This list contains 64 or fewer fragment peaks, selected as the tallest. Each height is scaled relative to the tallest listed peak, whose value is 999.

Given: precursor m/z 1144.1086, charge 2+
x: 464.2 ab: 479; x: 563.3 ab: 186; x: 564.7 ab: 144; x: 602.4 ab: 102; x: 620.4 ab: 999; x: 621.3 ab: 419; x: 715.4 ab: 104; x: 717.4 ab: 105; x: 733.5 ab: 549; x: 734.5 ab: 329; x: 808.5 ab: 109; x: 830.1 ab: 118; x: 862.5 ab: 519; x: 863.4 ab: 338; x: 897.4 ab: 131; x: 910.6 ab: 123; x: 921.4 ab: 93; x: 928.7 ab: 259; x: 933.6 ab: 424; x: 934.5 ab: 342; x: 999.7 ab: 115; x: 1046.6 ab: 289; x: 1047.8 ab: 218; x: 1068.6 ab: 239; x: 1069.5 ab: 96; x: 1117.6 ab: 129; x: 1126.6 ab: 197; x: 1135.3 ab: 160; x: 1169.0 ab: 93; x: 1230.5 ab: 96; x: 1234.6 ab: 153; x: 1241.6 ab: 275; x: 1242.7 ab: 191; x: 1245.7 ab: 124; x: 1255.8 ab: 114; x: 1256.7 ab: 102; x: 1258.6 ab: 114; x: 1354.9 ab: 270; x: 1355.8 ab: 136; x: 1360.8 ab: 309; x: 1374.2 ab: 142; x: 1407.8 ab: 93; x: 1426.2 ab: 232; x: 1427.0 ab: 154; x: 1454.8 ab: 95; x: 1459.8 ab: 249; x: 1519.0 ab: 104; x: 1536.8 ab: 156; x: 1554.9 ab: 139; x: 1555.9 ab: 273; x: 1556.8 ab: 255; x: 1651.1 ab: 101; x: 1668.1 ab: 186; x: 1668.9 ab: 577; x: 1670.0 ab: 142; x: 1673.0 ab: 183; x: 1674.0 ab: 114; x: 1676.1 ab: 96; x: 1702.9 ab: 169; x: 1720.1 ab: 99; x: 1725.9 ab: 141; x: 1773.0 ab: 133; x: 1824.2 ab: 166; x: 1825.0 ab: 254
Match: GETEVVDVVAELLAEIGVTSTR
Confidence: 90%
Other possibilities: -
Molecular formula: C98H167N25O37; Monoisotopic mass: 2286.1955 Da; Matched intensity: 56%; Cleavages seen: 10 of 21; Observed mass: 2286.203 Da
Annotated peaks: y4 = 464.2, y5 = 563.3, y6 = 620.4, y7 = 733.5, y8 = 862.5, y9 = 933.6, y10 = 1046.6, y16 = 1673.0, b9 = 928.7, b10 = 999.7, b12 = 1241.6, b13 = 1354.9, b15 = 1554.9, b16 = 1668.1, b18 = 1824.2, y6-H2O = 602.4, y7-H2O = 715.4, b9-H2O = 910.6, b14-H2O = 1407.8, b15-H2O = 1536.8, precursor-H2O++ = 1135.3, y6 iso1 = 621.3, y7 iso1 = 734.5, y8 iso1 = 863.4, y10 iso1 = 1047.8, b12 iso1 = 1242.7, b13 iso1 = 1355.8, y16 iso1 = 1674.0

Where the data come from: Origin (species): Cutibacterium granulosum DSM 20700. The sample was digested using trypsin. Instrument used: Orbitrap Fusion Lumos. Fragmentation used: CID. Expect fragment mass errors of up to 0.5 m/z.